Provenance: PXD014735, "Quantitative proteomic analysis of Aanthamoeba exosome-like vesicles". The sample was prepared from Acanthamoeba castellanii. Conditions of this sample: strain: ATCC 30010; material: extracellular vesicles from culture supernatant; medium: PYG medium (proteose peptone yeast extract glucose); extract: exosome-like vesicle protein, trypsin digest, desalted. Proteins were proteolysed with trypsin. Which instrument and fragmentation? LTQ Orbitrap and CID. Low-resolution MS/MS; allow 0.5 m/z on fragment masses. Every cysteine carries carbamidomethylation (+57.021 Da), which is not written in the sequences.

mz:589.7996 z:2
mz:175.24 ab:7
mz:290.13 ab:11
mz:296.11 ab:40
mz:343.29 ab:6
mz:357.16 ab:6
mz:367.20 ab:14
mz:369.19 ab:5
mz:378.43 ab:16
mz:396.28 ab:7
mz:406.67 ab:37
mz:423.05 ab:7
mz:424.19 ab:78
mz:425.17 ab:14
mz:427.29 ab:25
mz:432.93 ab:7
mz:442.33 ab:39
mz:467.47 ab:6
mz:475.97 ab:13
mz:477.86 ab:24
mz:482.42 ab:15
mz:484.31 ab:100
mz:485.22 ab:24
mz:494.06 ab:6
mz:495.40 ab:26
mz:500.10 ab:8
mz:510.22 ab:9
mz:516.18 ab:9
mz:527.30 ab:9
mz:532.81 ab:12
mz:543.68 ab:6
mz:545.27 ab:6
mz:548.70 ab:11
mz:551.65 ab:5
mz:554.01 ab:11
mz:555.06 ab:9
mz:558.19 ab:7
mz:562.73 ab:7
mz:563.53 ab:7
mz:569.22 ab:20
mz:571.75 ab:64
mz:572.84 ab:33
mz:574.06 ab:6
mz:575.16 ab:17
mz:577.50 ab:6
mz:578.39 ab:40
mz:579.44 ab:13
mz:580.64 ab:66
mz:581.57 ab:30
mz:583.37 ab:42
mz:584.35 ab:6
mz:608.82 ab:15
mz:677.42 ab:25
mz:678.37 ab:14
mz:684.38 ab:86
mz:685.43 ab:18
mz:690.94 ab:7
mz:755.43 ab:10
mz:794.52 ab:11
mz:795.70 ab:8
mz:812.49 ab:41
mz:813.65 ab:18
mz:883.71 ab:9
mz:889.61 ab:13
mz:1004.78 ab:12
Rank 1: [Gln->pyro-Glu]-QLAAGATVGHDR, 99%
Modified residues: cyclisation to pyroglutamate on the N-terminus | Theoretical neutral mass: 1177.5840 Da | Bonds covered: 10 of 11 | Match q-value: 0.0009 | Precursor neutral mass: 1177.585 Da
Peak identities:
y1+: 175.24
y2+: 290.13
b3+: 296.11
b4+: 367.20
y7++: 378.43
a5+: 396.28
y8++: 406.67
b5+: 424.19
b5+ 13C: 425.17
y3+: 427.29
y9++: 442.33
y10++: 477.86
y4+: 484.31
y4+ 13C: 485.22
b6+: 495.40
b7-H2O+: 578.39
b7-H2O+ 13C: 579.44
parent-H2O++: 580.64
y5+: 583.37
y5+ 13C: 584.35
b8-H2O+: 677.42
y6+: 684.38
y6+ 13C: 685.43
y7+: 755.43
y8+: 812.49
y8+ 13C: 813.65
b10+: 889.61